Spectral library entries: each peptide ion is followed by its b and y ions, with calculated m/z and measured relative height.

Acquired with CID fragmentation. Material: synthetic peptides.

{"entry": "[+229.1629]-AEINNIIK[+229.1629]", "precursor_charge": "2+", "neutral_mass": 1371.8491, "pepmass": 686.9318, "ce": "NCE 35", "mz_array": [301.207, 358.747, 376.276, 430.250, 489.360, 536.832, 543.334, 602.444, 657.377, 716.487, 771.420, 830.530, 884.504, 943.614, 997.588, 1072.656], "intensity_array": [2400, 400, 9799, 8798, 9398, 300, 4299, 3401, 3798, 3300, 7099, 8197, 9999, 7402, 9101, 3899], "assignment": ["b1", "y4++", "y1", "b2", "y2", "y7++", "b3", "y3", "b4", "y4", "b5", "y5", "b6", "y6", "b7", "y7"]}

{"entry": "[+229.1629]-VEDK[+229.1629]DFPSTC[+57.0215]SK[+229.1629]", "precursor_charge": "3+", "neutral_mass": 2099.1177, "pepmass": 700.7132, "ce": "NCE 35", "mz_array": [329.239, 376.276, 454.739, 458.281, 463.308, 465.787, 523.300, 528.273, 573.308, 585.787, 596.834, 623.338, 645.361, 688.877, 724.386, 739.401, 764.416, 811.418, 819.416, 821.929, 862.932, 886.451, 908.471, 1045.593, 1055.539, 1170.566, 1192.661], "intensity_array": [200, 500, 300, 500, 400, 200, 9999, 200, 2199, 100, 2600, 700, 500, 1400, 500, 200, 3798, 600, 200, 500, 200, 600, 2099, 400, 3401, 200, 300], "assignment": ["b1", "y1", "y6++", "b2", "y2", "b4++", "b5++", "y7++", "b3", "y8++", "b6++", "y3", "b7++", "b8++", "y4", "b9++", "y9++", "y5", "b10++", "y10++", "b11++", "y11++", "y6", "b5", "y7", "y8", "b6"]}

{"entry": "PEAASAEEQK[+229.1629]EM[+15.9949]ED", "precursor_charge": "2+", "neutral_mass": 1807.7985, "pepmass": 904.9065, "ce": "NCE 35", "mz_array": [298.140, 369.177, 410.123, 456.209, 527.246, 539.165, 635.827, 641.787, 656.289, 677.306, 700.349, 756.340, 773.866, 785.331, 791.859, 838.388, 856.380, 913.390, 1024.482, 1153.524, 1270.648, 1282.567, 1353.604, 1399.690, 1440.636, 1511.673], "intensity_array": [1250, 1666, 1666, 417, 833, 1250, 1666, 2084, 3332, 2500, 2500, 2500, 2500, 1666, 3332, 9999, 9164, 417, 1666, 4167, 2084, 4167, 3332, 833, 1666, 833], "assignment": ["b3", "b4", "y3", "b5", "b6", "y4", "b10++", "y8++", "b7", "y9++", "b11++", "y11++", "b12++", "b8", "y12++", "b13++", "y13++", "b9", "y6", "y7", "b10", "y8", "y9", "b11", "y10", "y11"]}

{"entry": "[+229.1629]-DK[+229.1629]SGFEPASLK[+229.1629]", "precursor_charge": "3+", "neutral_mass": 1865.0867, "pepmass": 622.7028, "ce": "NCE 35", "mz_array": [345.197, 351.731, 372.744, 376.276, 395.247, 423.758, 489.360, 497.292, 561.813, 576.392, 610.340, 645.858, 647.429, 689.374, 744.482, 745.916, 761.456, 789.487, 846.509, 873.524, 993.577, 1020.593, 1077.614, 1122.620, 1164.646], "intensity_array": [800, 200, 900, 1700, 200, 900, 1200, 2400, 9999, 2600, 1600, 1800, 1200, 1100, 8100, 3501, 2800, 100, 1200, 500, 400, 200, 300, 1200, 100], "assignment": ["b1", "b2++", "y5++", "y1", "b3++", "b4++", "y2", "b5++", "b6++", "y3", "b7++", "b8++", "y4", "b9++", "y5", "b10++", "y10++", "b3", "b4", "y6", "b5", "y7", "y8", "b6", "y9"]}

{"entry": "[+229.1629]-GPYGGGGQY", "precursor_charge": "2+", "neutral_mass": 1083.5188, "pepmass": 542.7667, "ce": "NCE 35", "mz_array": [182.081, 287.192, 310.140, 367.161, 384.244, 424.183, 481.204, 547.308, 604.329, 661.351, 701.289, 718.372, 775.394, 798.342, 903.452], "intensity_array": [2580, 484, 967, 806, 161, 1129, 967, 4515, 2742, 3708, 161, 5968, 2903, 161, 9999], "assignment": ["y1", "b1", "y2", "y3", "b2", "y4", "y5", "b3", "b4", "b5", "y7", "b6", "b7", "y8", "b8"]}

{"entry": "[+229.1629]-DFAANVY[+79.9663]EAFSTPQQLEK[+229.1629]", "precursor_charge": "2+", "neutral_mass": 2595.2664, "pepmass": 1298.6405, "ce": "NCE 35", "mz_array": [376.276, 492.266, 505.318, 563.303, 618.402, 634.340, 689.382, 746.461, 748.383, 847.451, 874.520, 875.419, 971.572, 981.974, 1017.493, 1053.011, 1072.620, 1090.481, 1126.546, 1159.652, 1219.523, 1306.720, 1377.758, 1437.629, 1506.800, 1524.661, 1625.709, 1722.761, 1749.830, 1848.898, 1850.820, 1962.941, 1978.879], "intensity_array": [600, 800, 700, 1400, 900, 1400, 100, 700, 2900, 2600, 200, 200, 9999, 600, 300, 300, 2800, 1400, 600, 4199, 4199, 1200, 1999, 3701, 2600, 400, 400, 200, 1500, 700, 400, 700, 300], "assignment": ["y1", "b2", "y2", "b3", "y3", "b4", "y10++", "y4", "b5", "b6", "y5", "y12++", "y6", "y14++", "y15++", "y16++", "y7", "b7", "y17++", "y8", "b8", "y9", "y10", "b10", "y11", "b11", "b12", "b13", "y12", "y13", "b14", "y14", "b15"]}

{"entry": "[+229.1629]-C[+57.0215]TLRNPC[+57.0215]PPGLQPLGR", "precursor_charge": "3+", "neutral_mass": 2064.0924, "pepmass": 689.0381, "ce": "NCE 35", "mz_array": [345.224, 380.720, 390.201, 419.251, 437.742, 442.277, 467.777, 486.268, 491.249, 547.792, 566.284, 570.336, 596.319, 604.333, 614.810, 653.340, 663.336, 691.847, 731.391, 740.441, 748.389, 760.434, 787.933, 812.418, 837.494, 838.457, 860.945, 874.477, 917.487, 934.547, 945.998, 1131.560, 1191.630, 1305.673], "intensity_array": [666, 1999, 1333, 666, 2333, 1333, 3000, 666, 1000, 666, 5000, 1000, 333, 2333, 1999, 2666, 1000, 1333, 1000, 1666, 2666, 1333, 1000, 9999, 3332, 3000, 1666, 1000, 1999, 7333, 3000, 666, 1999, 333], "assignment": ["y3", "b4++", "b1", "y8++", "b5++", "y4", "y9++", "b6++", "b2", "y10++", "b7++", "y5", "y11++", "b3", "b8++", "y12++", "b9++", "b10++", "y13++", "y7", "b11++", "b4", "y14++", "b12++", "y8", "y15++", "b13++", "b5", "b14++", "y9", "b15++", "b7", "y11", "y12"]}

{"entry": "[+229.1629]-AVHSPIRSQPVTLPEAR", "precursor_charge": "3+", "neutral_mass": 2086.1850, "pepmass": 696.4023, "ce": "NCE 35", "mz_array": [246.156, 301.207, 361.213, 400.276, 417.755, 441.756, 472.251, 495.806, 505.785, 537.335, 539.322, 549.301, 585.336, 603.351, 624.367, 627.352, 651.878, 683.894, 701.412, 721.419, 732.420, 751.936, 775.936, 785.452, 808.478, 834.503, 844.466, 857.004, 882.504, 894.000, 921.525, 957.044, 1010.563, 1097.595, 1205.695, 1615.948], "intensity_array": [1999, 900, 100, 800, 200, 400, 400, 800, 100, 700, 800, 200, 500, 4199, 1000, 200, 400, 500, 400, 200, 600, 1500, 700, 300, 1999, 300, 1000, 400, 1400, 1200, 9999, 1600, 200, 500, 200, 100], "assignment": ["y2", "b1", "b5++", "b2", "b6++", "y8++", "y4", "b7++", "y9++", "b3", "b8++", "y10++", "y5", "b9++", "b4", "y11++", "b10++", "y12++", "b11++", "b5", "y13++", "b12++", "y14++", "y7", "b13++", "b6", "y15++", "b14++", "y8", "y16++", "b15++", "b16++", "y9", "y10", "b9", "b13"]}

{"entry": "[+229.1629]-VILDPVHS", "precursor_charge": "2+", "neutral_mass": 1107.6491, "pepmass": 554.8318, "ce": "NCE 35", "mz_array": [243.109, 329.239, 334.174, 439.230, 442.323, 502.311, 670.434, 767.486, 780.425, 866.555], "intensity_array": [2099, 200, 900, 4499, 400, 5600, 9999, 300, 100, 6401], "assignment": ["y2", "b1", "y6++", "y4", "b2", "b7++", "b4", "b5", "y7", "b6"]}

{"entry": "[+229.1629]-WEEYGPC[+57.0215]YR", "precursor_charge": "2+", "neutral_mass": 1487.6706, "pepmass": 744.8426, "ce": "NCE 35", "mz_array": [326.647, 338.182, 408.179, 416.250, 472.700, 537.221, 545.292, 595.266, 652.287, 674.335, 815.350, 837.398, 894.419, 944.393, 991.472, 1073.436, 1151.503, 1314.566], "intensity_array": [300, 500, 100, 3401, 100, 400, 6601, 2199, 4799, 9999, 9398, 4499, 5800, 5297, 100, 5097, 2800, 2300], "assignment": ["y5++", "y2", "y6++", "b1", "y7++", "y8++", "b2", "y4", "y5", "b3", "y6", "b4", "b5", "y7", "b6", "y8", "b7", "b8"]}